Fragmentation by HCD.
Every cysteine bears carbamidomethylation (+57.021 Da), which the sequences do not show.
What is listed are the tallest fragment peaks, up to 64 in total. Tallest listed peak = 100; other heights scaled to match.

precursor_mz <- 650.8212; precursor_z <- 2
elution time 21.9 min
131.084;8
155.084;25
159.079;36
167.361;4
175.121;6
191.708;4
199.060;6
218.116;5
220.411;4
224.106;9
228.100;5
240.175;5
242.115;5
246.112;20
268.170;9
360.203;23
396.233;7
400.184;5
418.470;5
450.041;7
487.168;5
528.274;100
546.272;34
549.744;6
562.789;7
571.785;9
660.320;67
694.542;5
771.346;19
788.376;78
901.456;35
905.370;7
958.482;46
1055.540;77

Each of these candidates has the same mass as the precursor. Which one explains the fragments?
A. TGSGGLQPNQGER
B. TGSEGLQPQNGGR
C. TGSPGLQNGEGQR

TGSPGLQNGEGQR, candidate C.

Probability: 99%
Annotation: 131.084 a2 | 155.084 int PG | 159.079 b2 | 175.121 y1 | 218.116 a3 | 224.106 int GSP-H2O | 228.100 b3-H2O | 242.115 int GSP | 246.112 b3 | 268.170 int PGL | 360.203 y3 | 400.184 b5 | 528.274 y10 2+ | 546.272 y5 | 562.789 y11-H2O 2+ | 571.785 y11 2+ | 660.320 y6 | 771.346 y7-NH3 | 788.376 y7 | 901.456 y8 | 958.482 y9 | 1055.540 y10